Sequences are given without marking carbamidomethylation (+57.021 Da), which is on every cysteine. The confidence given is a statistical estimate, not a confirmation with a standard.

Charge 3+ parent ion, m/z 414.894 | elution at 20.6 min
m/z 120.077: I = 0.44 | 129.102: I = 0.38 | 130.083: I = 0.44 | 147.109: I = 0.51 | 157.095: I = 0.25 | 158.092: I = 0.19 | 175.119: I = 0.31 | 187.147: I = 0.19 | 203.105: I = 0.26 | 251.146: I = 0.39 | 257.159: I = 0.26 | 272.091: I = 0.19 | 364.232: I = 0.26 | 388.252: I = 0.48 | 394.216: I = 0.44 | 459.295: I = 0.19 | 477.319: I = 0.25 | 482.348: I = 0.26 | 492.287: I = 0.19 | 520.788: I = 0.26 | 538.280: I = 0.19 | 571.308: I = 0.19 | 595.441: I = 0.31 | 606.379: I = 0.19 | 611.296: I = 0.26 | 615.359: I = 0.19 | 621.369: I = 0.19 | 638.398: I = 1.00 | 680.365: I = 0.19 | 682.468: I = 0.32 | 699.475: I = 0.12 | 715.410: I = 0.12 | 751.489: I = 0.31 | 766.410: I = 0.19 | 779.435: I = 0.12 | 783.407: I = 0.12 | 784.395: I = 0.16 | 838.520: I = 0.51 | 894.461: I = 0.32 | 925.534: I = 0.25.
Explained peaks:
m/z 388.25: y(3)
m/z 638.40: y(5)
m/z 751.49: y(6)
m/z 838.52: y(7)
m/z 925.53: y(8)
m/z 520.79: y(9)(2+)
m/z 571.31: y(10)(2+)
m/z 203.11: b(2)
m/z 129.10: y(1)-H2O
m/z 257.16: y(2)-H2O
m/z 621.37: y(5)-NH3
m/z 364.23: int(ILH)
m/z 477.32: int(ILHI)
Peptide call: TTDSSILHIQK (99%)
Chemical formula: C53H91N15O19; Calculated monoisotopic mass: 1241.6616 Da; Bond coverage: 7 of 10; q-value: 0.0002; Order not shown by the fragments: L7-H8, I9-K11

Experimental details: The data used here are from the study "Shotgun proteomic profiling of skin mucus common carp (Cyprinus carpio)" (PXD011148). Organism of origin: Cyprinus carpio. Experimental condition: material: skin mucus; treatment: non-exposed control; group: non-exposed control. Cleaved with trypsin. The experiment used TripleTOF 5600 as its mass spectrometer.